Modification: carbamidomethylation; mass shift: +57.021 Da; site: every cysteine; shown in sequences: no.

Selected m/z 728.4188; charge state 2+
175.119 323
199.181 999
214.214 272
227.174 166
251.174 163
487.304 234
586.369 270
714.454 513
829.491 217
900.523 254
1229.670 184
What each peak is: {"175.119": "y1", "487.304": "y4", "586.369": "y5", "714.454": "y6", "829.491": "y7", "900.523": "y8", "1229.670": "y11", "227.174": "b2", "199.181": "a2"}
Ranked matches:
#1 LLTNNADKVAQLR, firm
Modified residues: none
Chemical formula: C62H110N20O20
Error: +1.7 ppm

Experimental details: The biological source of the sample is Microbacterium sp. LEw-1055. Experimental condition: strain: Viu22. The protease here was trypsin. Run on Q Exactive HF.